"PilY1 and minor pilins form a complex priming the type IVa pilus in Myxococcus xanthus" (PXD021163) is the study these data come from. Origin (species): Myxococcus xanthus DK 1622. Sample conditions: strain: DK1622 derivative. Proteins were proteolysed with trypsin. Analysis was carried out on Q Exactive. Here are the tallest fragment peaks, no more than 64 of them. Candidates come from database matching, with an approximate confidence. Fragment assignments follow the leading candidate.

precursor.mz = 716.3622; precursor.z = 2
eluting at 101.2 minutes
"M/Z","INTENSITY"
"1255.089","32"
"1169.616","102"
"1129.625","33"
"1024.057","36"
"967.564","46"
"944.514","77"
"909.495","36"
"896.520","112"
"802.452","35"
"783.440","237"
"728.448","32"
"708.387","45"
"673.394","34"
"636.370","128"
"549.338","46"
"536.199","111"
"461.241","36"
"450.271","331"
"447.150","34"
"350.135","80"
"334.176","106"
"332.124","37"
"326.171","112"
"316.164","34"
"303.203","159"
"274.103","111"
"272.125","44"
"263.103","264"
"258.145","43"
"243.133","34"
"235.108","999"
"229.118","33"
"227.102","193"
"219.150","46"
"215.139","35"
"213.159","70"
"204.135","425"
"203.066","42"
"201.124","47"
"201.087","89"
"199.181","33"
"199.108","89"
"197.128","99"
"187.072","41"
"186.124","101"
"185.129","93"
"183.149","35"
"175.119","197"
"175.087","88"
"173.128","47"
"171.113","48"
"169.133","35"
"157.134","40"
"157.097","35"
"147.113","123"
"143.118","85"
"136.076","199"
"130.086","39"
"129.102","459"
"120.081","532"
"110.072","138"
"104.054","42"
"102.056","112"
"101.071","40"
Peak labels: 147.11 is y1 +K; 204.14 is y2 +G; 303.20 is y3 +V; 450.27 is y4 +F; 549.34 is y5 +V; 636.37 is y6 +S; 783.44 is y7 +F; 896.52 is y8 +L; 967.56 is y9 +A; 1169.62 is y11 +SD; 263.10 is b2 +DF; 350.14 is b3 +S; 536.20 is b5 +DA; 129.10 is y1-H2O; 130.09 is y1-NH3; 186.12 is y2-H2O; 332.12 is b3-H2O; 447.15 is b4-H2O; 235.11 is a2; 157.10 is int(VG); 157.13 is int(AL-CO); 185.13 is int(AL); 187.07 is int(DA); 203.07 is int(SD); 274.10 is int(SDA); 316.16 is int(FSV-H2O); 334.18 is int(FSV); 120.08 is imm. F
Best match: DFSDALFSVFVGK
ID confidence: 99%
Modifications: none | Theoretical neutral mass: 1430.7082 Da | Explained intensity: 67% | Bond coverage: 11 of 12 | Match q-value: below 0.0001 | Protein: Chalcone isomerase domain-containing protein (MXAN_4947, Q1D2M0) | Species: Myxococcus xanthus | Precursor neutral mass: 1430.710 Da | Order not shown by the fragments: D1-F2